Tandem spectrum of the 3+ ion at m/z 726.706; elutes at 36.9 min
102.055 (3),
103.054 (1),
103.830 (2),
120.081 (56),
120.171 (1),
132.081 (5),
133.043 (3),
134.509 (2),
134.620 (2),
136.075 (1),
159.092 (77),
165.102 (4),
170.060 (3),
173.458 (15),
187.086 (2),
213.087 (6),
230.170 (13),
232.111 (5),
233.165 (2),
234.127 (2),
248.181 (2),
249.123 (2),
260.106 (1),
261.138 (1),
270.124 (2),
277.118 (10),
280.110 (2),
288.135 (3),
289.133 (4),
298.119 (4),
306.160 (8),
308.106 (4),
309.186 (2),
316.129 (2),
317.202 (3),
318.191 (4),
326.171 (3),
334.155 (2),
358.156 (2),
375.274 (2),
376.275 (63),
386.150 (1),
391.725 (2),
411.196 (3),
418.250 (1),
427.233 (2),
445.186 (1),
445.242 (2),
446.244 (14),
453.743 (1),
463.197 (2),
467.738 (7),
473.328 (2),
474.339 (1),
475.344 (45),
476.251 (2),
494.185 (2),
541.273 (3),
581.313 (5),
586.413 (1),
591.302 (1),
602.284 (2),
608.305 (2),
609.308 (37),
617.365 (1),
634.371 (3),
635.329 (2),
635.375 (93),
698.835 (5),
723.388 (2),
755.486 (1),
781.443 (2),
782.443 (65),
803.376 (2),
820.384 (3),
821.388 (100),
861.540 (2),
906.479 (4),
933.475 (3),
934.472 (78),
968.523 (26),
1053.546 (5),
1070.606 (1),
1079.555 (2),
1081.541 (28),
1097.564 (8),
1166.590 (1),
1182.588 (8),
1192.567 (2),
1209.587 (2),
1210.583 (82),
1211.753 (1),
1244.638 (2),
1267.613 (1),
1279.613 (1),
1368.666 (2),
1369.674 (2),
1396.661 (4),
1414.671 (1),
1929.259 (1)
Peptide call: [TMT6plex]-SEYPDLFEWFC[Carbamidomethyl]VK[TMT6plex], 99%
Modifications: a TMT 6/10/11-plex tag on the N-terminus, carbamidomethylation on C11 and a TMT 6/10/11-plex tag on K13; Chemical formula: C98[13C]8H150N18[15N]2O27S; Theoretical neutral mass: 2177.0909 Da; Intensity explained: 89%; Backbone bonds with an ion: 11 of 12; From protein: Protein disulfide isomerase CRELD2 (CRELD2, Q6UXH1); Taxon: Homo sapiens; Measured neutral mass: 2177.096 Da; Order not fixed by the main ion series: P4-D5
What each peak is:
* 102.06 = imm E
* 120.08 = imm F
* 133.04 = imm C(cam)
* 136.08 = imm Y
* 159.09 = imm W
* 213.09 = internal-PD
* 230.17 = cleaved tag
* 232.11 = internal-C[Carbamidomethyl]V-CO
* 249.12 = internal-FE-CO
* 260.11 = internal-C[Carbamidomethyl]V
* 277.12 = internal-FE
* 280.11 = internal-FC[Carbamidomethyl]-CO
* 288.14 = internal-EW-CO
* 298.12 = internal-EW-H2O
* 306.16 = internal-WF-CO
* 308.11 = internal-FC[Carbamidomethyl]
* 316.13 = internal-EW
* 317.20 = b1
* 318.19 = y3++
* 326.17 = internal-PDL
* 334.16 = internal-WF
* 376.28 = y1
* 391.73 = y4++
* 418.25 = a2
* 445.19 = internal-FEW-H2O
* 446.24 = b2
* 463.20 = internal-FEW
* 475.34 = y2
* 476.25 = y5-NH3++
* 494.19 = internal-WFC[Carbamidomethyl]
* 581.31 = a3
* 591.30 = b3-H2O
* 602.28 = internal-PDLFE
* 609.31 = b3
* 617.37 = y3-H2O
* 635.38 = y3
* 782.44 = y4
* 803.38 = b5-H2O
* 821.39 = b5
* 906.48 = a6
* 934.47 = b6
* 968.52 = y5
* 1053.55 = a7
* 1079.56 = y6-H2O
* 1081.54 = b7
* 1097.56 = y6
* 1182.59 = a8
* 1192.57 = b8-H2O
* 1210.58 = b8
* 1244.64 = y7
* 1368.67 = a9
* 1369.67 = a9 isotope
* 1396.66 = b9

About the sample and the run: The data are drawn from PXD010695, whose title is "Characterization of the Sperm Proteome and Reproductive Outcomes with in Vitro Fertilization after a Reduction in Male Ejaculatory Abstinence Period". The sample was obtained from Homo sapiens. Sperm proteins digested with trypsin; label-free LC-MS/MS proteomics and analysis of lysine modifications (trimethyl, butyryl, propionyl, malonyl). Sample details: material: sperm from semen; clinical group: normal. Enzyme used for proteolysis: trypsin. Tandem mass spectra were obtained on Orbitrap Fusion by means of HCD fragmentation.